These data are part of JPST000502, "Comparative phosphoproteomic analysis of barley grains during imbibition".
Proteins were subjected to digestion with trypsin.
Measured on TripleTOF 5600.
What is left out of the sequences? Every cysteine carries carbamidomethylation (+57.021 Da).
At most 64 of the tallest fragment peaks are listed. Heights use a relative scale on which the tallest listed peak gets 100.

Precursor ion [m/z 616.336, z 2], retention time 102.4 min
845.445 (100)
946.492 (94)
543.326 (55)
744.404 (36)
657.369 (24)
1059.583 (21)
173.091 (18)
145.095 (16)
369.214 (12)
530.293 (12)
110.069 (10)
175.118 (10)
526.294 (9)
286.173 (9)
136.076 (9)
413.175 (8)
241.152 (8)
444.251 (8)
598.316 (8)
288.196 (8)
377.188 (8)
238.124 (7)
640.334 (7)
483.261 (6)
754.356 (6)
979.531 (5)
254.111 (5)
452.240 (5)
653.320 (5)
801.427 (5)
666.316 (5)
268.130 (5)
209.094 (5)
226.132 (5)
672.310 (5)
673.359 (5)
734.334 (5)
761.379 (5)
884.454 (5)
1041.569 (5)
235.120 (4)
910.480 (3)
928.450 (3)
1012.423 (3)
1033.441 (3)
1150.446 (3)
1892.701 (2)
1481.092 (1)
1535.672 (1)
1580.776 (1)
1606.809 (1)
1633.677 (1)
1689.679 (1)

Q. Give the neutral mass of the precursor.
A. The neutral mass is 1230.657 Da, from (m/z − 1.00728) × 2.

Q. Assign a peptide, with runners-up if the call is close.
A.
1. TALTTSNPSALR, probability 99%

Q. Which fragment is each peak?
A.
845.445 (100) y8
946.492 (94) y9
543.326 (55) y5
744.404 (36) y7
657.369 (24) y6
1059.583 (21) y10
173.091 (18) b2
145.095 (16) a2
369.214 (12) b4-18
530.293 (12) y10^2+
110.069 (10) unassigned
175.118 (10) y1
526.294 (9) y5-17
286.173 (9) b3
136.076 (9) unassigned
413.175 (8) unassigned
241.152 (8) unassigned
444.251 (8) unassigned
598.316 (8) unassigned
288.196 (8) unassigned
377.188 (8) unassigned
238.124 (7) unassigned
640.334 (7) y6-17
483.261 (6) unassigned
754.356 (6) unassigned
979.531 (5) unassigned
254.111 (5) unassigned
452.240 (5) unassigned
653.320 (5) unassigned
801.427 (5) unassigned
666.316 (5) unassigned
268.130 (5) unassigned
209.094 (5) unassigned
226.132 (5) unassigned
672.310 (5) b7-17
673.359 (5) unassigned
734.334 (5) unassigned
761.379 (5) unassigned
884.454 (5) unassigned
1041.569 (5) y10-18
235.120 (4) unassigned
910.480 (3) unassigned
928.450 (3) unassigned
1012.423 (3) unassigned
1033.441 (3) unassigned
1150.446 (3) unassigned
1892.701 (2) unassigned
1481.092 (1) unassigned
1535.672 (1) unassigned
1580.776 (1) unassigned
1606.809 (1) unassigned
1633.677 (1) unassigned
1689.679 (1) unassigned